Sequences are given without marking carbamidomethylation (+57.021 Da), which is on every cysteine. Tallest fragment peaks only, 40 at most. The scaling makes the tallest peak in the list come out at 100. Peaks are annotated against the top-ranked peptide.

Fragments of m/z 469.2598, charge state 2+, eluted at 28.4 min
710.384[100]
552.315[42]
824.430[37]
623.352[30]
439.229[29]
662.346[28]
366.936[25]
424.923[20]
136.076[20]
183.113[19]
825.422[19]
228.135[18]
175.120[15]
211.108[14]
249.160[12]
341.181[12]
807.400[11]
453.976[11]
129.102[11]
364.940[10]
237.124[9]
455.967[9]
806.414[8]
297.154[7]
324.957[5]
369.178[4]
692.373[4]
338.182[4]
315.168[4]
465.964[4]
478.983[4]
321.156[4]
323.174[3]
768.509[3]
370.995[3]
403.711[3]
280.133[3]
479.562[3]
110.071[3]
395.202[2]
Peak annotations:
  136.076 Imm-Y
  175.120 y(1)+
  211.108 b(2)-NH3+
  228.135 b(2)+
  297.154 b(3)-H2O+
  315.168 b(3)+
  321.156 y(2)-NH3+
  338.182 y(2)+
  369.178 b(4)-NH3+
  403.711 y(7)-H2O++
  439.229 y(3)+
  552.315 y(4)+
  623.352 y(5)+
  692.373 y(6)-H2O+
  710.384 y(6)+
  806.414 y(7)-H2O+
  807.400 y(7)-NH3+
  824.430 y(7)+
Proposed sequence: LNSAITYR, 0.99
Precursor error: +2.3 ppm
Explained intensity: 62%
Backbone bonds with an ion: 7 of 7
Taxon: Homo sapiens
Precursor neutral mass: 936.505 Da

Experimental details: Sample origin: Homo sapiens. Dissociation method: HCD.